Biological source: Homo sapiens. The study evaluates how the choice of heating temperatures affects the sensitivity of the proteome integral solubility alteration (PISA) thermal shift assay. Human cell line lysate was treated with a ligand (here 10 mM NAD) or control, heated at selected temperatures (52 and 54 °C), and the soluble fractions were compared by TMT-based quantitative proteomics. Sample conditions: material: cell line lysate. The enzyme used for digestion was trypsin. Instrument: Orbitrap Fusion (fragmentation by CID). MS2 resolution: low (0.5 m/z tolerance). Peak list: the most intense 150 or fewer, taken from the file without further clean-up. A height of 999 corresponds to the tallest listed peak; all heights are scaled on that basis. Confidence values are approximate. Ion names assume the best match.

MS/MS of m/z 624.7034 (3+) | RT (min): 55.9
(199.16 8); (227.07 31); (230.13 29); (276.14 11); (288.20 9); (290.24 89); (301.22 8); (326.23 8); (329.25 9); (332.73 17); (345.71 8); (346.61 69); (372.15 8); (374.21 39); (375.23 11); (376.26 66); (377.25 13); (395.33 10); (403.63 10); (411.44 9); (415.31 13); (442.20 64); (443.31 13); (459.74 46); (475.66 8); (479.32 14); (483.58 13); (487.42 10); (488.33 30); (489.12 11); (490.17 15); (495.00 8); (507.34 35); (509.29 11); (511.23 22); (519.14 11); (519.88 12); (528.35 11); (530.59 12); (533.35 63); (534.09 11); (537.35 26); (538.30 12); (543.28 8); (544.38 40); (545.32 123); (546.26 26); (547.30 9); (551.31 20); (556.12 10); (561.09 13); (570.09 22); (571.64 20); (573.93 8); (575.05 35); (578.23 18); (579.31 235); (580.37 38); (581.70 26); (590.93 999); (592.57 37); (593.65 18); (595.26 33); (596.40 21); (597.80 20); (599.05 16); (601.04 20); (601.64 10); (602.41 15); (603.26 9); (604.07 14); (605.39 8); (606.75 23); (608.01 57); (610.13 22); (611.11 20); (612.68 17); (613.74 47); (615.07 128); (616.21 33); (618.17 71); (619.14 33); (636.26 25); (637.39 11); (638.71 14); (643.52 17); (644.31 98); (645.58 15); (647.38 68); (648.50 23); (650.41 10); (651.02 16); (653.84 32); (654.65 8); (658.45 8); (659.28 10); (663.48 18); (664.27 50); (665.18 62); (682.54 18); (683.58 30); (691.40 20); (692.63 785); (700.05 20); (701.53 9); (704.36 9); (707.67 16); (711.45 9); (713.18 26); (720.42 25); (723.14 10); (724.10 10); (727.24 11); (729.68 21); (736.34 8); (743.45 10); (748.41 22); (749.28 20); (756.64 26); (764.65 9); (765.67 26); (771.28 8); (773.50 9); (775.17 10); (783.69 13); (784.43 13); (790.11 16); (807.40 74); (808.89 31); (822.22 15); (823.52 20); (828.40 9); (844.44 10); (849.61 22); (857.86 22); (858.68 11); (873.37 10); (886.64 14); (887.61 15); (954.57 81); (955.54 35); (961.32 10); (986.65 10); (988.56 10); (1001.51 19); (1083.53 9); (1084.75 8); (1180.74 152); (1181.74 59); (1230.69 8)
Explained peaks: 290.24 b3^2, 442.20 b2, 443.31 b2 13C, 488.33 y4, 545.32 y5, 546.26 y5 13C, 579.31 b3, 580.37 b3 13C, 590.93 y10^2, 615.07 b8^2, 644.31 y6, 647.38 y11^2, 692.63 b10^2 or b4, 807.40 y7, 849.61 b13^2, 954.57 y8, 955.54 y8 13C, 1180.74 y10, 1181.74 y10 13C
Sequence: (tmt)-VLHIPEFYVGSILR
Match confidence: very strong, 99%
Not ruled out: none close
Elemental formula: C87[13C]4H143N20[15N]O21
Calculated monoisotopic mass: 1871.0872 Da
Precursor error: +0.6 ppm
Explained intensity: 56%
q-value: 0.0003
Protein match: Large ribosomal subunit protein bL19m (MRPL19, P49406)
Residues: 105-118
Species: Homo sapiens